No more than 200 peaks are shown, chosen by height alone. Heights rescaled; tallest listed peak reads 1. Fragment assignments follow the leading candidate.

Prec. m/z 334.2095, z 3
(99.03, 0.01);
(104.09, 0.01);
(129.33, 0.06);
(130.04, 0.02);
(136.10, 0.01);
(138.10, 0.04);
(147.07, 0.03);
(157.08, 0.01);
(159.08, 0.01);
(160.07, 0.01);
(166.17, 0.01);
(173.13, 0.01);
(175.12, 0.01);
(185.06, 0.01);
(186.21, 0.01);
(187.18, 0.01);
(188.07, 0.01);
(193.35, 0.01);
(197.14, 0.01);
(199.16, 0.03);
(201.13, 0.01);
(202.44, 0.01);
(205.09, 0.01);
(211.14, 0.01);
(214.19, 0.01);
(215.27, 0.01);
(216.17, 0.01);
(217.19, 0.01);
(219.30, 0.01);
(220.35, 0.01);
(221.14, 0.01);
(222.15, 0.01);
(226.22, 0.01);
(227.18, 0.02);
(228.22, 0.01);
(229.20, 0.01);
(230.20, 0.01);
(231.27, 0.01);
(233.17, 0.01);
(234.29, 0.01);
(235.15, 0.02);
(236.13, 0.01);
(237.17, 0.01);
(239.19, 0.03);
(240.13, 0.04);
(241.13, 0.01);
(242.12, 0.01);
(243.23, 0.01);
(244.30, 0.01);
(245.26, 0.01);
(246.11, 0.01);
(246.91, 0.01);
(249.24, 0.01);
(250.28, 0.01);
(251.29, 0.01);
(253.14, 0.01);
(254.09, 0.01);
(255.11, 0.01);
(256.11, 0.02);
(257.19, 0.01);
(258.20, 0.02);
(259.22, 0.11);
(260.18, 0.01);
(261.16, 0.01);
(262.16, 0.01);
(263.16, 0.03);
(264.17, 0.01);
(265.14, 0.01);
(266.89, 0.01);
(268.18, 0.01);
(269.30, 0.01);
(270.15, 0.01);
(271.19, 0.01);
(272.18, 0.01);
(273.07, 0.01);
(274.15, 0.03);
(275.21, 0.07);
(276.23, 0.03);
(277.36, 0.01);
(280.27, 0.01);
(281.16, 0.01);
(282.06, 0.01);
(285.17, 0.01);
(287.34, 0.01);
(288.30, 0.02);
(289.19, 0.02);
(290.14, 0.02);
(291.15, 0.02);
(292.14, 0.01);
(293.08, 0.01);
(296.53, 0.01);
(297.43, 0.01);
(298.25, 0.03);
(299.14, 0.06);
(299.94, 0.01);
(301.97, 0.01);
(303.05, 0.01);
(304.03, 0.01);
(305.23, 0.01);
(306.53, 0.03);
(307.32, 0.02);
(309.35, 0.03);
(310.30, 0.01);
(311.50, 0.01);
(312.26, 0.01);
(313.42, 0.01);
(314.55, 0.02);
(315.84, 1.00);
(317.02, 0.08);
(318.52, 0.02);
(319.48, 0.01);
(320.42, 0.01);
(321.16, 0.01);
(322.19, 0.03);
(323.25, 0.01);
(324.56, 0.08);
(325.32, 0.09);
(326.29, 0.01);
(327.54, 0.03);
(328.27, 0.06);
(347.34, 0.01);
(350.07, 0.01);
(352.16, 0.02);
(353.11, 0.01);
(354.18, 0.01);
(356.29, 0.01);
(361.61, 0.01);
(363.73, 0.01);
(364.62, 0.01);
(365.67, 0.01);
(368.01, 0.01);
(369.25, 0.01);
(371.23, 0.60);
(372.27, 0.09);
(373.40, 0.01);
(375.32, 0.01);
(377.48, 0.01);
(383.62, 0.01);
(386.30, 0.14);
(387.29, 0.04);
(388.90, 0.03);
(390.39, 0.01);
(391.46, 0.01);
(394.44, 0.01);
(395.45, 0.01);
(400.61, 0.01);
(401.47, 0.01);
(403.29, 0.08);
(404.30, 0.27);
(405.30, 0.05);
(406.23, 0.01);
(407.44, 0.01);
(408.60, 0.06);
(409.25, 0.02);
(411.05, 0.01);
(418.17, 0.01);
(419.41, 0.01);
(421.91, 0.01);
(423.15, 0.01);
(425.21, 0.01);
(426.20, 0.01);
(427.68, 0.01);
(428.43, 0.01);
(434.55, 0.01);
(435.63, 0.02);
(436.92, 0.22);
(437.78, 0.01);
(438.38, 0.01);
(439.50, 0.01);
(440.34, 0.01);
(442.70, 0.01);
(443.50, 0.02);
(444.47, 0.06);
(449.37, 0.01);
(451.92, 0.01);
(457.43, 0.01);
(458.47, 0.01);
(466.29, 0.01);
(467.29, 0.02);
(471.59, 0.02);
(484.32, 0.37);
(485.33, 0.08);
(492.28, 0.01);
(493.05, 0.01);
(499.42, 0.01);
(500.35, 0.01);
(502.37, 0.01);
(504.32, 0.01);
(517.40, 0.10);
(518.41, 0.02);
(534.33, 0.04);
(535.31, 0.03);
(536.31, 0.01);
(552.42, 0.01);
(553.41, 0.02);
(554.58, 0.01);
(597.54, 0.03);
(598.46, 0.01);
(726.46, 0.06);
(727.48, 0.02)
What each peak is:
147.07 y1+ +K
275.21 y2+ +K
138.10 y2++
404.30 y3+ +E
517.40 y4+ +L
259.22 y4++
315.84 y5++ +L
256.11 b2+ +RV
371.23 b3+ +D
484.32 b4+ +L
597.54 b5+ +L
726.46 b6+ +E
386.30 y3-H2O+
239.19 b2-NH3+
372.27 b3+ M+1
405.30 y3+ M+1
485.33 b4+ M+1
518.41 y4+ M+1
598.46 b5+ M+1
727.48 b6+ M+1
Interpretation: RVDLLEKK
Estimated probability: 99%
PTMs: none | Formula: C44H81N13O13 | Calculated mass: 999.6077 Da | Measured neutral mass: 999.607 Da | Order not shown by the fragments: R1-V2

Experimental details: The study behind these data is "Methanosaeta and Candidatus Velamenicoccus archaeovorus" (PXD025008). The digest was prepared with trypsin. Fragment spectra were generated by CID and measured on LTQ Orbitrap Velos. Expect fragment mass errors of up to 0.5 m/z.